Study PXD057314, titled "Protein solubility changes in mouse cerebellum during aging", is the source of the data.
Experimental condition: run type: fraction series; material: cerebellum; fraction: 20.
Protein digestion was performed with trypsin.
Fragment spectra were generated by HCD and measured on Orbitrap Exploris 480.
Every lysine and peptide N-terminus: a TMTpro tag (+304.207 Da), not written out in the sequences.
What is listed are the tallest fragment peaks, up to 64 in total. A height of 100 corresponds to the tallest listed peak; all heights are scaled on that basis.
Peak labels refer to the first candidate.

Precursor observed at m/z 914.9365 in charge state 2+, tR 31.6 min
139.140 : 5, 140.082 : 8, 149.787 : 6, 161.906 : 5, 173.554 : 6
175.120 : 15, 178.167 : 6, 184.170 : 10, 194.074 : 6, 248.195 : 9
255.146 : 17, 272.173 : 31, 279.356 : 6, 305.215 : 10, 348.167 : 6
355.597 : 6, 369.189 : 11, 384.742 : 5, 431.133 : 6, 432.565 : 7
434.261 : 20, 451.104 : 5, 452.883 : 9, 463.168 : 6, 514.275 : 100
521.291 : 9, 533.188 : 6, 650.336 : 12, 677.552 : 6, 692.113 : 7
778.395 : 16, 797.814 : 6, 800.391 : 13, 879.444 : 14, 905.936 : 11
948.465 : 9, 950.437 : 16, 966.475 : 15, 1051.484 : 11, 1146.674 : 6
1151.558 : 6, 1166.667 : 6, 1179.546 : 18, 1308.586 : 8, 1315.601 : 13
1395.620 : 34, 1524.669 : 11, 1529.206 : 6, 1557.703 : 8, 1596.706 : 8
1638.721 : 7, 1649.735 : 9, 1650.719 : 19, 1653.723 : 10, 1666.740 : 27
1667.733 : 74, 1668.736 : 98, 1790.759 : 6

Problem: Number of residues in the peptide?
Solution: 13 amino acid residues.

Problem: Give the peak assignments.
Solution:
  175.120 y1
  272.173 y2
  514.275 y4
  950.437 y8
  1051.484 y9
  1179.546 y10
  1308.586 y11
  1395.620 y12
  434.261 b1
  521.291 b2
  650.336 b3
  778.395 b4
  879.444 b5
  966.475 b6
  1315.601 b9
  1557.703 b11
  255.146 y2-NH3
  369.189 y3-NH3
  948.465 b6-H2O
  905.936 prec-H2O++
  305.215 cleaved tag

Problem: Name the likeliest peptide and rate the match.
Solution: ESEQTSFSDQNPR (prob. 99%)

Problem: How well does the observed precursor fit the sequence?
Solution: We calculate m/z 914.9353, so the error is +1.4 ppm.